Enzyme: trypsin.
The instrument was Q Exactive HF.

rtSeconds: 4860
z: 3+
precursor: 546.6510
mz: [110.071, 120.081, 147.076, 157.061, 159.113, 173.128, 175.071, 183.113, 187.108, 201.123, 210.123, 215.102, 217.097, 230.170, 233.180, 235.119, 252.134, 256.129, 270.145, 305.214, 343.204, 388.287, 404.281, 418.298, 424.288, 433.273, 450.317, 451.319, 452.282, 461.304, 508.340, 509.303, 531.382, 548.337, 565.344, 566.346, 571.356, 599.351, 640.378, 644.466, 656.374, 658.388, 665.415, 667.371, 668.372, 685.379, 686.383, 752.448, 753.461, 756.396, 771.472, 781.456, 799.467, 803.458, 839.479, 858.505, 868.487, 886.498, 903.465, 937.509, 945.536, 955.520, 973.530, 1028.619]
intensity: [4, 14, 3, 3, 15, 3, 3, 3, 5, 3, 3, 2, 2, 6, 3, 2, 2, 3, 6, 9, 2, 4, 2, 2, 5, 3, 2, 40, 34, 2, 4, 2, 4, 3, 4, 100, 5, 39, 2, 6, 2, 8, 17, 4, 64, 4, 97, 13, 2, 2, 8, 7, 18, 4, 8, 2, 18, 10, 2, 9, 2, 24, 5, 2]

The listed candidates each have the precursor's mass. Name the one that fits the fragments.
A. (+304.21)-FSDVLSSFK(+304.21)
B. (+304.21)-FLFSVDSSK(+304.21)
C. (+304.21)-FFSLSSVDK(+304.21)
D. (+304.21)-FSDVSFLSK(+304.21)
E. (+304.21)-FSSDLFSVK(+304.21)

C
The b and y ion matches total 2 for A, 4 for B, 11 for C, 2 for D and 2 for E.

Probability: 0.99
Matched peaks: 451.32 (y1+), 566.35 (y2+), 665.42 (y3+), 752.45 (y4+), 839.48 (y5+), 452.28 (b1+), 599.35 (b2+), 686.38 (b3+), 799.47 (b4+), 886.50 (b5+), 973.53 (b6+), 548.34 (y2-H2O+), 668.37 (b3-H2O+), 781.46 (b4-H2O+), 868.49 (b5-H2O+), 955.52 (b6-H2O+), 424.29 (a1+), 571.36 (a2+), 658.39 (a3+), 771.47 (a4+), 858.51 (a5+), 945.54 (a6+), 147.08 (internal SS-CO), 157.06 (internal SS-H2O), 159.11 (internal SV-CO), 173.13 (internal SL-CO), 175.07 (internal SS), 183.11 (internal SL-H2O), 187.11 (internal SV), 201.12 (internal SL), 215.10 (internal VD), 120.08 (immonium F), 305.21 (cleaved tag)